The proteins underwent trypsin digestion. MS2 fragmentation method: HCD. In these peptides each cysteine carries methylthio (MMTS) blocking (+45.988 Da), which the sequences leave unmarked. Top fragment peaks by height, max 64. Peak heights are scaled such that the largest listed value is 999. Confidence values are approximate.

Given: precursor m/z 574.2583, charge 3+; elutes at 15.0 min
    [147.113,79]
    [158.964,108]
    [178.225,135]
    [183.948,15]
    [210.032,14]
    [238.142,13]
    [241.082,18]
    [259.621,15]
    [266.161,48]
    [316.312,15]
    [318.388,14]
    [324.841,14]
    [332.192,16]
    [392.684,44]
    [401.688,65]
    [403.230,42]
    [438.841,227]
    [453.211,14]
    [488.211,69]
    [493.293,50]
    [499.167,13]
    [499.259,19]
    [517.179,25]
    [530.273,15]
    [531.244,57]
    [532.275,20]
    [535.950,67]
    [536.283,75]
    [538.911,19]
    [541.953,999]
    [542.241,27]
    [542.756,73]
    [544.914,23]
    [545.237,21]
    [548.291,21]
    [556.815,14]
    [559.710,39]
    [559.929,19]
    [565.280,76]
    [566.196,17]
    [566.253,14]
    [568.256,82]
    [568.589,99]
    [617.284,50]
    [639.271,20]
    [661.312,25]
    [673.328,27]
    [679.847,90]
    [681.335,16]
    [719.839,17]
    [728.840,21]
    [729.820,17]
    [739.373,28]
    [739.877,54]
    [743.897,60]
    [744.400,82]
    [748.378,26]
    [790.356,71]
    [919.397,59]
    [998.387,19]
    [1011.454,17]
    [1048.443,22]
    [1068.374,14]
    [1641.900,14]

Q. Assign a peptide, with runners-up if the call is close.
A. {"ERSDGKEEEEEAGGAK": "very high"}

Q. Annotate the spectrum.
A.
y1: 147.113
y4: 332.192
y5: 403.230
y6: 532.275
y7: 661.312
y8: 790.356
y9: 919.397
y10: 1048.443
y12(2+): 617.284
y15(3+): 531.244
b4: 488.211
b5: 545.237
b6: 673.328
b7(2+): 401.688
b7-18(2+): 392.684
precursor-18(3+): 568.256
precursor-17(3+): 568.589
internal-EEEE: 517.179